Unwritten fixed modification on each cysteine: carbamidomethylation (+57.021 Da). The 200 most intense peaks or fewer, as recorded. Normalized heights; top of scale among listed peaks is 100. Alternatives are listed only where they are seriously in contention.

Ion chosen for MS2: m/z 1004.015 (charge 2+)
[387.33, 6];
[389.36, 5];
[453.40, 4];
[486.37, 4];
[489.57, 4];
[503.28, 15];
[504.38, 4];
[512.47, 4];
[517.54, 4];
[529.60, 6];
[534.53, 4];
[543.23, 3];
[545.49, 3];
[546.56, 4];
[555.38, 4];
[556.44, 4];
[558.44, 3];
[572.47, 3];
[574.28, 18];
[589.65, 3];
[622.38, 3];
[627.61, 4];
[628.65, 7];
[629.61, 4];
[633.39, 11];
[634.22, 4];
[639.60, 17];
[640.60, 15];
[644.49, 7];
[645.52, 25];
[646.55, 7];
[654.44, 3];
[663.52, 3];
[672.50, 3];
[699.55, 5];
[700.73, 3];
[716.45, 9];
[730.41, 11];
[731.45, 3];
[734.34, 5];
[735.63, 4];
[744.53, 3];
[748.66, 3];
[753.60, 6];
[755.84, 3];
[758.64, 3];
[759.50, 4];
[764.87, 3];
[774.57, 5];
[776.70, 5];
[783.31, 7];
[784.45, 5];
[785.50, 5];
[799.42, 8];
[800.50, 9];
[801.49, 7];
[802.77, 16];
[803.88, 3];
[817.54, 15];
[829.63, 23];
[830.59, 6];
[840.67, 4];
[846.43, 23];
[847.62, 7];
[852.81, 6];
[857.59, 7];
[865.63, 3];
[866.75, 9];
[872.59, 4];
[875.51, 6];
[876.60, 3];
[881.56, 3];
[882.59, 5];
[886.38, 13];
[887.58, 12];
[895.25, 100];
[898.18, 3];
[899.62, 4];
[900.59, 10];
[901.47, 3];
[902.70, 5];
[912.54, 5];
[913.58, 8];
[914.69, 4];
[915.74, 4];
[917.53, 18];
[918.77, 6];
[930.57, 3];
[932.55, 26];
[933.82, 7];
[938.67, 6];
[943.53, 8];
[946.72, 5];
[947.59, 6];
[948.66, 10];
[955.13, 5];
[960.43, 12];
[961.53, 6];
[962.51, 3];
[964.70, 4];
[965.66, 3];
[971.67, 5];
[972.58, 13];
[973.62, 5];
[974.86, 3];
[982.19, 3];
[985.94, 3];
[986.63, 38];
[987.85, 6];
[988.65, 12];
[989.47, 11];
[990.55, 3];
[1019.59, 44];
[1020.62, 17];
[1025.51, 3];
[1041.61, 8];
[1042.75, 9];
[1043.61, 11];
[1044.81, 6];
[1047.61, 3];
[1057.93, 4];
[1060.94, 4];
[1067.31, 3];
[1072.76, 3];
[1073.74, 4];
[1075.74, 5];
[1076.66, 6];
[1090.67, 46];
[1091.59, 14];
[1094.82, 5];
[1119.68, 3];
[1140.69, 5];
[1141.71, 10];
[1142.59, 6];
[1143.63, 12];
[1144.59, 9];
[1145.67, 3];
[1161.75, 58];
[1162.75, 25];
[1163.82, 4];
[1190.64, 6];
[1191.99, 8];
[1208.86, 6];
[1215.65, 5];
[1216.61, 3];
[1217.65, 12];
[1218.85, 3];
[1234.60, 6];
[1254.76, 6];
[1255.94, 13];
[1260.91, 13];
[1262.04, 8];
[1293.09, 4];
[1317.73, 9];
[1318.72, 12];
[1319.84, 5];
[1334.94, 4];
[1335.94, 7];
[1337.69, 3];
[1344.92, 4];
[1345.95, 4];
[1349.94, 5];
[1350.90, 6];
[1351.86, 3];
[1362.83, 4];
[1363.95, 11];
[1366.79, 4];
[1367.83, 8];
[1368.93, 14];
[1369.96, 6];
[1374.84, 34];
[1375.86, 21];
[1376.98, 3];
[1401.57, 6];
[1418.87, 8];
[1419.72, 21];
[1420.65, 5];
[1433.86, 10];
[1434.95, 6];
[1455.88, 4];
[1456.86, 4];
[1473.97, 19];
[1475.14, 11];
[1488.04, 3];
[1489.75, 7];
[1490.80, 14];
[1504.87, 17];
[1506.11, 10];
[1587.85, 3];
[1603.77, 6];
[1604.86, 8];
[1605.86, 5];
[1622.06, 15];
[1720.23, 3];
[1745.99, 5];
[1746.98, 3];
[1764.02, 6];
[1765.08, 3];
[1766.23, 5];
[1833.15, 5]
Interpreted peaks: 389.36 y3 +TIR, 503.28 y4 +N, 574.28 y5 +A, 645.52 y6 +A, 716.45 y7 +A, 817.54 y8 +T, 932.55 y9 +D, 1019.59 y10 +S, 1090.67 y11 +A, 1161.75 y12 +A, 1260.91 y13 +V, 1374.84 y14 +N, 1473.97 y15 +V, 895.25 y18^2 +PAF, 387.33 b4, 633.39 b6 +FV, 846.43 b8 +NV, 917.53 b9 +A, 988.65 b10 +A, 1075.74 b11 +S, 1190.64 b12 +D, 1362.83 b14 +TA, 1433.86 b15 +A, 1504.87 b16 +A, 1833.15 b19 +NTI, 800.50 y8-NH3, 1143.63 y12-H2O, 1455.88 y15-H2O, 730.41 b7-NH3, 829.63 b8-NH3, 899.62 b9-H2O, 900.59 b9-NH3, 971.67 b10-NH3, 504.38 y4 13C, 634.22 b6 13C, 646.55 y6 13C, 731.45 b7-NH3 13C, 830.59 b8-NH3 13C, 847.62 b8 13C, 901.47 b9-NH3 13C, 1020.62 y10 13C, 1091.59 y11 13C, 1144.59 y12-H2O 13C, 1162.75 y12 13C, 1262.04 y13 13C, 1375.86 y14 13C, 1434.95 b15 13C, 1475.14 y15 13C
Top candidate: FAPAFVNVAASDTAAANTIR
Probability: 99%
Next best: nothing close
Matched intensity: 45%
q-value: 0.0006
Observed mass: 2006.015 Da

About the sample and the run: Sample origin: Myxococcus xanthus DK 1622. Proteomics of Myxococcus xanthus colony boundaries formed between wild-type DK1622 and the incompatible immunity mutant ΔMXAN_0049 on agar plates. Cells from the boundary zone are compared with cells from non-boundary interaction zones (DK1622 against DK1622 and ΔMXAN_0049 against ΔMXAN_0049), with three biological replicates each. Sample conditions: strain: DK1622; material: colony cells from interaction zone; medium: CTT agar (1.5%); pairing: wild type with wild type (non-boundary); genotype: wild type. Proteolytic enzyme: trypsin. Measured on LTQ Orbitrap Velos (CID). The fragment scans are low resolution (about ±0.5 m/z).